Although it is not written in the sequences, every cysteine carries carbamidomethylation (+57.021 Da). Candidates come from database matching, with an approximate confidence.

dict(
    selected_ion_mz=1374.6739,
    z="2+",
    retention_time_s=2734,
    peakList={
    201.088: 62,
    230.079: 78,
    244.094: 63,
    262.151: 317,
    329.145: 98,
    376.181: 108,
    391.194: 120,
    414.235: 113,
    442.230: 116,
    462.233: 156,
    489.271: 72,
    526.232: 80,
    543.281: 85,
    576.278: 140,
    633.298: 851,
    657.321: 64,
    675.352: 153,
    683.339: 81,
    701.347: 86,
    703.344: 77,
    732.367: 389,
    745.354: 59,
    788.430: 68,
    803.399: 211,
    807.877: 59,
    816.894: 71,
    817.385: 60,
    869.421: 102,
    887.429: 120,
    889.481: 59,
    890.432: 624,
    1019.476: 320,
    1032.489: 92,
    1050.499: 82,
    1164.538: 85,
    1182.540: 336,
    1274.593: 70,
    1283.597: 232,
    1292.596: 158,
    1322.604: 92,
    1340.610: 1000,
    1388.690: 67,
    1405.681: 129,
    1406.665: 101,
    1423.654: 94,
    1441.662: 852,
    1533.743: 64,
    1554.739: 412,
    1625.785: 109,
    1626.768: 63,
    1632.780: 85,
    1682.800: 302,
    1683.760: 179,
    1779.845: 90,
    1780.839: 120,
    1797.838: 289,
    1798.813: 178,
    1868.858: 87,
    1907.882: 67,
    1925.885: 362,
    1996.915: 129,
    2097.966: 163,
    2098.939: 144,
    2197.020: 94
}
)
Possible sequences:
- DNLELQNFLQNCQELTLWINDK	0.90
Formula: C120H186N32O40S; Calculated mass: 2747.3225 Da; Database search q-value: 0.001; Neutral mass: 2747.333 Da
Fragment matches: {"230.079": "b(2)+", "376.181": "y(3)+", "489.271": "y(4)+", "675.352": "y(5)+", "701.347": "y(11)-H2O++", "788.430": "y(6)+", "889.481": "y(7)+", "1533.743": "y(12)+"}

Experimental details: Peptides were generated by digestion with trypsin. Fragmentation by HCD.